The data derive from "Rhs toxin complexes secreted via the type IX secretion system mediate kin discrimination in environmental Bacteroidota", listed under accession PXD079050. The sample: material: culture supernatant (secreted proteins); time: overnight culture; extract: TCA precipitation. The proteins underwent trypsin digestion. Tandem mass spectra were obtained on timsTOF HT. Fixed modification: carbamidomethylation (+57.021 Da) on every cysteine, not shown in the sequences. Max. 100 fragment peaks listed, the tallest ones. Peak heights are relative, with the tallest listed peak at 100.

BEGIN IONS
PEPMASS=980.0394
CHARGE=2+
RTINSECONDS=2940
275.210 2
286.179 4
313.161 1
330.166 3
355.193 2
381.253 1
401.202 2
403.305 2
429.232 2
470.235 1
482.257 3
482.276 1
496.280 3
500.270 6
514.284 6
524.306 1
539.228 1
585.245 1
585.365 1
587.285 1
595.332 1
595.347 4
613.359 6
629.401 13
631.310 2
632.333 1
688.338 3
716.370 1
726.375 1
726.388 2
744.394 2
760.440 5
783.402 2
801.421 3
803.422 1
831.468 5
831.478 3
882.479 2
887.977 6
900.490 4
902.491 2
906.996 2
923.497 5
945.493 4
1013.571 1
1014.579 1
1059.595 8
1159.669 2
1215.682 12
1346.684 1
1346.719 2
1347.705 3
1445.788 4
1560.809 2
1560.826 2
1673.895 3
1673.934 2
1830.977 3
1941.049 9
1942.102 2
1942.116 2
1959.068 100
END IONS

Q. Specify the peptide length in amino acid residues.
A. Length: 18 residues.

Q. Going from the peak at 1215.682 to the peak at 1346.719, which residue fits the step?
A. That is a gap of 131.037, so it matches methionine (M) (residue mass 131.040).

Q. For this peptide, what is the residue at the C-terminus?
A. Lysine, written K.

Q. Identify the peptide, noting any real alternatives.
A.
  IATLDVMGVLDAMPEKKK: 99%

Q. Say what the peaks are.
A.
* 275.210 = y2
* 286.179 = b3
* 330.166 = int(TLD)
* 381.253 = b4-H2O
* 401.202 = int(ATLD)
* 403.305 = y3
* 496.280 = b5-H2O
* 514.284 = b5
* 585.365 = a6
* 595.347 = b6-H2O
* 613.359 = b6
* 629.401 = y5
* 726.388 = b7-H2O
* 744.394 = b7
* 760.440 = y6
* 783.402 = b8-H2O
* 801.421 = b8
* 831.478 = y7
* 882.479 = b9-H2O
* 887.977 = y16++
* 900.490 = b9
* 906.996 = b17++
* 923.497 = y17++
* 1013.571 = b10
* 1014.579 = b10 iso1
* 1059.595 = y9
* 1215.682 = y11
* 1346.719 = y12
* 1445.788 = y13
* 1560.809 = y14
* 1673.895 = y15
* 1959.068 = prec

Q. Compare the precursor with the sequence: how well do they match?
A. Calc. m/z 980.0363, error +3.2 ppm.

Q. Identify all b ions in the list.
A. b3, b5, b6, b7, b8, b9, b10 and b17.

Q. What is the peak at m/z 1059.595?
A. Ion: y9. m/z: 1059.595. Corresponds to the last 9 residues (LDAMPEKKK), charge 1+.